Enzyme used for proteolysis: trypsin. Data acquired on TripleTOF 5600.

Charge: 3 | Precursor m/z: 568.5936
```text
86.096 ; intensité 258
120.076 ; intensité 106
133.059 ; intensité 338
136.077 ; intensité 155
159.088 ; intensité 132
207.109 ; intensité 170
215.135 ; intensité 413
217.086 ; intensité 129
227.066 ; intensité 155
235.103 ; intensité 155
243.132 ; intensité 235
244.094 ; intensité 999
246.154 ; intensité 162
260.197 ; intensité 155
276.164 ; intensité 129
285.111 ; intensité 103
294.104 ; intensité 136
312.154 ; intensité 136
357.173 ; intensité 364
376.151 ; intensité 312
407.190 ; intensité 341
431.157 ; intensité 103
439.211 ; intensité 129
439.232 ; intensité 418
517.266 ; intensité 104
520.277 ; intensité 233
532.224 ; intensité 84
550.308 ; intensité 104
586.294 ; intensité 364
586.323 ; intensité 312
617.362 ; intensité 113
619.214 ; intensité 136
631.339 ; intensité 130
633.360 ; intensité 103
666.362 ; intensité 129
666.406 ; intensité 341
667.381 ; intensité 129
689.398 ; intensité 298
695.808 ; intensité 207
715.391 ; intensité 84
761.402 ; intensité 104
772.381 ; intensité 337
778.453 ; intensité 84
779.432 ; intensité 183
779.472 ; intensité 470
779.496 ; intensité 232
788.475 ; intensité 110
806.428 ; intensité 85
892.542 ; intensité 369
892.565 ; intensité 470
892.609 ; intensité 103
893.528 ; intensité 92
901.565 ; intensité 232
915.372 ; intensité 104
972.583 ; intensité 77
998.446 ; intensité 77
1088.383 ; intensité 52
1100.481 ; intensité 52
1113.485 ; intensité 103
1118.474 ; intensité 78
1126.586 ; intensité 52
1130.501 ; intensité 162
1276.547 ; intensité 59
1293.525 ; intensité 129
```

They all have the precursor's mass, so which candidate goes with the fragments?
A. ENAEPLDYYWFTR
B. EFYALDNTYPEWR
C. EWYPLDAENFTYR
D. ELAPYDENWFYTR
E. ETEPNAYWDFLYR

ELAPYDENWFYTR, candidate D.

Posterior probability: 0.99
Identified fragments: 276.164 is y(2); 439.232 is y(3); 586.294 is y(4); 772.381 is y(5); 1130.501 is y(8); 695.808 is y(10) 2+; 243.132 is b(2); 1118.474 is b(9); 998.446 is y(7)-NH3; 1113.485 is y(8)-NH3; 1276.547 is y(9)-NH3; 915.372 is b(8)-NH3; 1100.481 is b(9)-H2O; 215.135 is a(2); 376.151 is int PYD; 86.096 is imm(L/I); 136.077 is imm(Y)